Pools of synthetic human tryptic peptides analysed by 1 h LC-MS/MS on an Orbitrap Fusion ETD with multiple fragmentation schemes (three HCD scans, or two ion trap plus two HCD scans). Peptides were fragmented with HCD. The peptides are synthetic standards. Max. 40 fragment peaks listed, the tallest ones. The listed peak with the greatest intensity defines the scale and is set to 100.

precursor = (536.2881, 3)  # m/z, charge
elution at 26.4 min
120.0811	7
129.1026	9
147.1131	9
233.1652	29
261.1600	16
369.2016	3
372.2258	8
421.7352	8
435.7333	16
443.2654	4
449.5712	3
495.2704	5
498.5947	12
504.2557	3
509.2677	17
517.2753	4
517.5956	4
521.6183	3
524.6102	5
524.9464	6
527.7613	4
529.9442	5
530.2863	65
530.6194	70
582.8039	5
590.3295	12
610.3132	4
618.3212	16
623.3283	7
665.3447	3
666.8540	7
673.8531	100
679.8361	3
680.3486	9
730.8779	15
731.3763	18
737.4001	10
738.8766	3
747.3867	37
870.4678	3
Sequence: IFTQRSHFFAPQK, probability 99%
Modifications: none | Calculated monoisotopic mass: 1605.8416 Da | Precursor mass error: +0.5 ppm | Matched intensity: 89% | Bonds covered: 9 of 12 | Observed mass: 1605.842 Da
Peak labels: 147.1131 [y1], 372.2258 [y3], 443.2654 [y4], 590.3295 [y5], 737.4001 [y6], 369.2016 [y6++], 623.3283 [y10++], 673.8531 [y11++], 449.5712 [y11+++], 747.3867 [y12++], 498.5947 [y12+++], 261.1600 [b2], 870.4678 [b7], 435.7333 [b7++], 509.2677 [b8++], 582.8039 [b9++], 618.3212 [b10++], 666.8540 [b11++], 730.8779 [b12++], 129.1026 [y1-H2O], 665.3447 [y11-NH3++], 738.8766 [y12-NH3++], 233.1652 [a2], 530.2863 [p-H2O+++], 120.0811 [F immonium], 530.6194 [p-H2O+++ isotope], 731.3763 [b12++ isotope]